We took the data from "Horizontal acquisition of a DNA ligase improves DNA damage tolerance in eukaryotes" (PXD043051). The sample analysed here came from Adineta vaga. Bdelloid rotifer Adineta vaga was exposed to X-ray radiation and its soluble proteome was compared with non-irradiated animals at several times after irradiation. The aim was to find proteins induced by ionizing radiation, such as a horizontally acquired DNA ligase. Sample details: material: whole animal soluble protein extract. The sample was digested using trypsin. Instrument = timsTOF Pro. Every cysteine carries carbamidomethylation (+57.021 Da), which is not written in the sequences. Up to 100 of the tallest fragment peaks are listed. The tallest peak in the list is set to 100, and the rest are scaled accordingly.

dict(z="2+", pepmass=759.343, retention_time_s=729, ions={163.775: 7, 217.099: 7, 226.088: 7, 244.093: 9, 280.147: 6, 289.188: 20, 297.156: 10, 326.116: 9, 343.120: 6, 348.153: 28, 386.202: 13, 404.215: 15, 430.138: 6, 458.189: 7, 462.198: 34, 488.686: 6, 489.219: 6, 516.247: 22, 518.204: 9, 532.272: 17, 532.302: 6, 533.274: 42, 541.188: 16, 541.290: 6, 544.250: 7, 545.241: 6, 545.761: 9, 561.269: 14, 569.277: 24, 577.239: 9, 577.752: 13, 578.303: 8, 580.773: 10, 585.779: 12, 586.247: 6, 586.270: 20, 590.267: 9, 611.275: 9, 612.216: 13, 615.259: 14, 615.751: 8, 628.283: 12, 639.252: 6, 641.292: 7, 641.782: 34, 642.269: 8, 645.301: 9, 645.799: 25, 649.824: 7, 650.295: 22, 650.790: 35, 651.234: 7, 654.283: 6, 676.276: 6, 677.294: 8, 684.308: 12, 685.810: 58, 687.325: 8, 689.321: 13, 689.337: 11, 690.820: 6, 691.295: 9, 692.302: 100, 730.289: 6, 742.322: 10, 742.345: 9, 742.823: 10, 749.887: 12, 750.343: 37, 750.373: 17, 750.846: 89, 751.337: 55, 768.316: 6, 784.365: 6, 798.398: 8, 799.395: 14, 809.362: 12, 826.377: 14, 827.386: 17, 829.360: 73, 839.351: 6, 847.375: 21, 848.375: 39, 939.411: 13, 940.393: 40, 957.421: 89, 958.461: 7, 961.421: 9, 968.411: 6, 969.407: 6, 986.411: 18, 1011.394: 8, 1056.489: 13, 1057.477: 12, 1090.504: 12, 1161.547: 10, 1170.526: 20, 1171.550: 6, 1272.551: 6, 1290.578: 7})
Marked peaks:
* 289.188 = y3
* 404.215 = y4
* 532.272 = y5
* 692.302 = y6
* 829.360 = y7
* 957.421 = y8
* 1056.489 = y9
* 1170.526 = y10
* 585.779 = y10²⁺
* 650.295 = y11²⁺
* 685.810 = y12²⁺
* 348.153 = b3
* 462.198 = b4
* 561.269 = b5
* 689.321 = b6
* 826.377 = b7
* 986.411 = b8
* 615.259 = b10²⁺
* 386.202 = y4-H2O
* 939.411 = y8-H2O
* 940.393 = y8-NH3
* 641.292 = y11-H2O²⁺
* 641.782 = y11-NH3²⁺
* 544.250 = b5-NH3
* 809.362 = b7-NH3
* 968.411 = b8-H2O
* 969.407 = b8-NH3
* 642.269 = b11-NH3²⁺
* 677.294 = b12-H2O²⁺
* 533.274 = a5
* 750.343 = precursor-H2O²⁺
* 244.093 = internal EN
Interpretation: FAENVQHCQDAAK, secure
Explained intensity: 49%
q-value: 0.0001
Order taken from the database: A11-K13